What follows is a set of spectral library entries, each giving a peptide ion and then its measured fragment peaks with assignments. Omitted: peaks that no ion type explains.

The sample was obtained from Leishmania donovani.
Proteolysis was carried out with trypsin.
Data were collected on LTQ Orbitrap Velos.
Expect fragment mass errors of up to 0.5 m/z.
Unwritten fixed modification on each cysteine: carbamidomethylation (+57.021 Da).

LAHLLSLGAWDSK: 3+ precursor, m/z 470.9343
234.16 [16] [y2] 322.24 [3] [b3] 331.18 [3] [y3-H2O] 349.22 [13] [y3]
435.28 [4] [b4] 535.22 [73] [y4] 548.41 [13] [b5] 606.38 [25] [y5]
617.44 [18] [b6-H2O] 635.45 [33] [b6] 663.36 [100] [y6] 730.46 [11] [b7-H2O]
748.55 [18] [b7] 776.40 [7] [y7] 805.58 [7] [b8] 863.56 [3] [y8]
876.55 [8] [b9]
Est. probability: 0.99

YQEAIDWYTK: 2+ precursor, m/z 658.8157
248.26 [4] [y2] 264.05 [3] [a2] 275.11 [6] [b2-NH3] 292.11 [38] [b2]
411.25 [8] [y3] 421.25 [6] [b3] 492.26 [7] [b4] 577.36 [12] [y9^2 or a5]
597.24 [18] [y4] 605.34 [13] [b5] 712.30 [47] [y5] 720.40 [3] [b6]
825.40 [24] [y6] 896.50 [39] [y7] 1007.47 [5] [y8-H2O] 1025.45 [100] [y8]
1170.50 [3] [b9]
Est. probability: 0.99

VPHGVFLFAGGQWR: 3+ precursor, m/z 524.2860
175.07 [5] [y1] 361.21 [8] [y2] 475.87 [2] [b9-H2O^2] 484.82 [3] [b9^2]
489.19 [7] [y3] 546.30 [31] [y4] 603.31 [100] [y5] 637.41 [2] [b6]
674.32 [38] [y6] 750.48 [11] [b7] 751.40 [1] [b7 isotope] 821.43 [10] [y7]
869.53 [14] [a8] 897.57 [13] [b8]
Est. probability: 0.99